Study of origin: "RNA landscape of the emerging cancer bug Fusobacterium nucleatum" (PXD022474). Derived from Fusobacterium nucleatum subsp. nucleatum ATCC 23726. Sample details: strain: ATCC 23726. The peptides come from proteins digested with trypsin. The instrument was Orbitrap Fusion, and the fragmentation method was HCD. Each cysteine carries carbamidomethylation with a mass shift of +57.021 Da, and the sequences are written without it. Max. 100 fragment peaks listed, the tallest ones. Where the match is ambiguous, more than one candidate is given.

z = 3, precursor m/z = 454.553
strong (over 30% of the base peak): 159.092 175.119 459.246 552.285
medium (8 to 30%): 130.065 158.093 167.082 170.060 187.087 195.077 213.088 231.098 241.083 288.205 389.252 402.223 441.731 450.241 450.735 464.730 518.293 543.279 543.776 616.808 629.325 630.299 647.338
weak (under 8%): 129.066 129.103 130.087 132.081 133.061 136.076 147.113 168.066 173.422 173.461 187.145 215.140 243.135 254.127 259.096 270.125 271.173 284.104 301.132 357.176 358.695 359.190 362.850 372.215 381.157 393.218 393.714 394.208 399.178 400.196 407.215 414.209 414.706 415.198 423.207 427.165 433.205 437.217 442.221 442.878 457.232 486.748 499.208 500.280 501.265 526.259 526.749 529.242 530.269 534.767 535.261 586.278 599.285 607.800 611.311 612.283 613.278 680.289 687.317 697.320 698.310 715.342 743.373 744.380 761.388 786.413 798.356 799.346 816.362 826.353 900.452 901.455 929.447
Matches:
* EEWNREETLR (confidence 0.99)
Modified residues: none
Chemical formula: C57H88N18O21
Monoisotopic mass: 1360.6371 Da
Bonds covered: 9 of 9
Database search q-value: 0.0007
Protein match: Cysteine desulfurase (nifS, D5RE20)
Neutral mass: 1360.637 Da
Order taken from the database: none
Labelled peaks: y1-17 (158.093) | immonium W (159.092) | y1 (175.119) | TL-28 internal (187.145) | TL internal (215.140) | a2 (231.098) | b2-18 (241.083) | b2 (259.096) | y2 (288.205) | WN internal (301.132) | y3 (389.252) | y6-18(2+) (393.218) | y6-17(2+) (393.714) | NRE internal (400.196) | y6(2+) (402.223) | REE internal (415.198) | b3-18 (427.165) | y7-18(2+) (450.241) | y7-17(2+) (450.735) | WNR internal (457.232) | y7(2+) (459.246) | y4-18 (500.280) | y4-17 (501.265) | y4 (518.293) | y8-18(2+) (543.279) | y8-17(2+) (543.776) | y8(2+) (552.285) | EWNR internal (586.278) | y9-18(2+) (607.800) | y9(2+) (616.808) | y5-18 (629.325) | y5 (647.338) | y6-17 (786.413) | b6-18 (826.353) | y7-17 (900.452)